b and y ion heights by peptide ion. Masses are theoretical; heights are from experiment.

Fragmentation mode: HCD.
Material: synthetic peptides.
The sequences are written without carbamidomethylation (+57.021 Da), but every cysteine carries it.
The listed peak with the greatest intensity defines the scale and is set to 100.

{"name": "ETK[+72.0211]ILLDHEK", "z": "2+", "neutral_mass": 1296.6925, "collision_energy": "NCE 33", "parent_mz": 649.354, "msms": [[147.113, 22, "y1+"], [231.098, 13, "b2+"], [276.155, 10, "y2+"], [431.214, 22, "b3+"], [528.241, 33, "y4+"], [534.308, 7, "y8++"], [544.298, 3, "b4+"], [584.832, 3, "y9++"], [641.325, 47, "y5+"], [754.409, 100, "y6+"], [867.493, 61, "y7+"], [1067.609, 15, "y8+"], [1151.594, 2, "b9+"]]}

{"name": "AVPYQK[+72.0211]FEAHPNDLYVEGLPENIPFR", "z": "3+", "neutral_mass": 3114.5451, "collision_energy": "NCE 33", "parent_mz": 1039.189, "msms": [[171.113, 13, "b2+"], [175.119, 17, "y1+"], [268.166, 13, "b3+"], [419.240, 23, "y3+"], [436.735, 9, "y7++"], [532.324, 4, "y4+"], [646.367, 14, "y5+"], [775.410, 10, "y6+"], [872.462, 100, "y7+"], [985.547, 4, "y8+"], [1005.508, 4, "y17++"], [1041.026, 4, "y18++"], [1042.568, 37, "y9+"], [1171.611, 37, "y10+"], [1270.679, 21, "y11+"], [1433.742, 11, "y12+"], [1546.826, 4, "y13+"], [1661.853, 4, "y14+"], [1872.949, 9, "y16+"]]}

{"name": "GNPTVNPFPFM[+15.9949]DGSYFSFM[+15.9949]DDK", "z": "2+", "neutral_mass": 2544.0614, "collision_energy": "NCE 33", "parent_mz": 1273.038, "msms": [[147.113, 52, "y1+"], [172.072, 44, "b2+"], [262.140, 100, "y2+"], [377.167, 69, "y3+"]]}

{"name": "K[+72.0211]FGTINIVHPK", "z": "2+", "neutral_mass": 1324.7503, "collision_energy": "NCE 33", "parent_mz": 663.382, "msms": [[147.113, 75, "y1+"], [244.166, 100, "y2+"], [348.192, 26, "b2+"], [381.224, 50, "y3+"], [405.213, 26, "b3+"], [480.293, 13, "y4+"], [506.261, 13, "b4+"], [707.420, 26, "y6+"], [820.504, 12, "y7+"], [978.573, 32, "y9+"]]}

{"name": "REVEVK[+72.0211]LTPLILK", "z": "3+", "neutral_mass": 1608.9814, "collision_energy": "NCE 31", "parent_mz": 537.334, "msms": [[147.113, 36, "y1+"], [187.144, 13, "y3++"], [257.635, 1, "b4++"], [260.197, 30, "y2+"], [286.151, 8, "b2+"], [292.213, 18, "y5++"], [373.281, 22, "y3+"], [385.219, 13, "b3+"], [407.227, 25, "b6++"], [463.769, 3, "b7++"], [486.365, 9, "y4+"], [499.336, 6, "y8++"], [514.262, 88, "b4+"], [514.293, 16, "b8++"], [583.418, 100, "y5+"], [613.330, 72, "b5+"], [613.392, 1, "y10++"], [619.361, 3, "b10++"], [684.465, 100, "y6+"], [732.445, 1, "b12++"], [797.549, 82, "y7+"], [813.446, 61, "b6+"], [926.531, 13, "b7+"], [997.666, 15, "y8+"], [1027.578, 2, "b8+"], [1096.734, 1, "y9+"], [1237.715, 4, "b10+"]]}

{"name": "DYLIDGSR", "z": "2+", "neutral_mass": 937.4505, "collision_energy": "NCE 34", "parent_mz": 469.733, "msms": [[175.119, 41, "y1+"], [262.151, 3, "y2+"], [279.098, 69, "b2+"], [319.172, 88, "y3+"], [392.182, 9, "b3+"], [434.199, 57, "y4+"], [547.283, 100, "y5+"], [660.367, 85, "y6+"]]}

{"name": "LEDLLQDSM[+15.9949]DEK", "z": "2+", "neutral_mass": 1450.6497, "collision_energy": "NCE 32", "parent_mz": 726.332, "msms": [[147.113, 18, "y1+"], [243.134, 40, "b2+"], [276.155, 11, "y2+"], [358.161, 100, "b3+"], [391.182, 7, "y3+"], [471.245, 19, "b4+"], [491.213, 2, "y8++"], [538.218, 3, "y4+"], [584.329, 3, "b5+"], [625.250, 17, "y5+"], [712.388, 2, "b6+"], [740.277, 28, "y6+"], [868.335, 38, "y7+"], [914.447, 1, "b8+"], [981.419, 26, "y8+"], [1094.503, 13, "y9+"], [1209.530, 19, "y10+"], [1305.552, 1, "b11+"], [1338.573, 2, "y11+"]]}

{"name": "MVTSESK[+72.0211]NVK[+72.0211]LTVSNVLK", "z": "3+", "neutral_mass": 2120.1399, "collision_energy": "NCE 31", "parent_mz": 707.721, "msms": [[147.113, 56, "y1+"], [231.116, 69, "b2+"], [260.197, 22, "y2+"], [332.164, 11, "b3+"], [359.265, 10, "y3+"], [419.196, 17, "b4+"], [473.308, 17, "y4+"], [475.218, 10, "b8++"], [524.753, 1, "b9++"], [537.332, 1, "y9++"], [548.238, 21, "b5+"], [560.340, 61, "y5+"], [586.866, 4, "y10++"], [624.811, 9, "b10++"], [635.271, 9, "b6+"], [659.409, 55, "y6+"], [731.877, 3, "b12++"], [760.456, 100, "y7+"], [787.462, 2, "y13++"], [835.387, 3, "b7+"], [851.983, 6, "y14++"], [873.540, 72, "y8+"], [895.499, 6, "y15++"], [949.430, 20, "b8+"], [988.024, 4, "b17++"], [995.557, 2, "y17++"], [1048.498, 38, "b9+"], [1073.656, 53, "y9+"], [1172.725, 4, "y10+"], [1248.614, 1, "b10+"], [1286.768, 9, "y11+"], [1486.884, 2, "y12+"]]}

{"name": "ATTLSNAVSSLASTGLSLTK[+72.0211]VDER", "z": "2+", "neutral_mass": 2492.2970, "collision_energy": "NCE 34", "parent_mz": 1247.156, "msms": [[175.119, 45, "y1+"], [274.140, 6, "b3+"], [304.162, 100, "y2+"], [387.224, 7, "b4+"], [419.188, 26, "y3+"], [518.257, 19, "y4+"], [659.336, 23, "b7+"], [718.373, 15, "y5+"], [819.421, 15, "y6+"], [1019.537, 23, "y8+"], [1189.642, 26, "y10+"], [1290.690, 20, "y11+"], [1377.722, 49, "y12+"], [1448.759, 37, "y13+"], [1561.843, 11, "y14+"], [1648.875, 11, "y15+"], [1735.907, 32, "y16+"], [1834.976, 10, "y17+"]]}

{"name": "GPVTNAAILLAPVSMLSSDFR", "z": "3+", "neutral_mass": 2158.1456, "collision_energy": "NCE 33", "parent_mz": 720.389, "msms": [[155.081, 12, "b2+"], [175.119, 23, "y1+"], [254.150, 6, "b3+"], [322.187, 77, "y2+"], [355.198, 6, "b4+"], [524.246, 12, "y4+"], [540.278, 6, "b6+"], [569.782, 11, "y10++"], [611.278, 46, "y5+"], [724.362, 28, "y6+"], [724.399, 18, "b8+"], [837.483, 27, "b9+"], [855.403, 27, "y7+"], [942.435, 85, "y8+"], [950.567, 8, "b10+"], [1021.604, 19, "b11+"], [1041.503, 17, "y9+"], [1138.556, 100, "y10+"], [1209.593, 13, "y11+"], [1322.677, 6, "y12+"]]}

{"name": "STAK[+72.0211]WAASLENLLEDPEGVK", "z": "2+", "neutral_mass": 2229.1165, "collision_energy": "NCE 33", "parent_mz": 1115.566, "msms": [[147.113, 9, "y1+"], [189.087, 7, "b2+"], [260.124, 2, "b3+"], [303.203, 12, "y3+"], [432.245, 4, "y4+"], [460.240, 20, "b4+"], [529.298, 100, "y5+"], [557.293, 5, "y10++"], [559.280, 5, "b10++"], [644.325, 21, "y6+"], [646.320, 12, "b5+"], [717.357, 12, "b6+"], [773.368, 14, "y7+"], [788.394, 6, "b7+"], [875.426, 3, "b8+"], [886.452, 20, "y8+"], [999.536, 8, "y9+"], [1113.579, 12, "y10+"], [1242.621, 20, "y11+"], [1355.705, 11, "y12+"], [1442.737, 22, "y13+"], [1513.774, 20, "y14+"], [1584.812, 19, "y15+"], [1586.806, 3, "b14+"], [1770.891, 12, "y16+"]]}

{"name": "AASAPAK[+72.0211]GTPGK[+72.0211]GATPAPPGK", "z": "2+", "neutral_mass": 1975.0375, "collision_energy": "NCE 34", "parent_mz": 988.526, "msms": [[143.081, 9, "b2+"], [147.113, 5, "y1+"], [230.114, 13, "b3+"], [301.151, 5, "b4+"], [301.187, 22, "y3+"], [398.203, 7, "b5+"], [398.240, 100, "y4+"], [566.330, 25, "y6+"], [795.436, 11, "y9+"], [924.479, 21, "b10+"], [995.552, 7, "y10+"], [1149.626, 46, "y12+"], [1307.695, 25, "y14+"]]}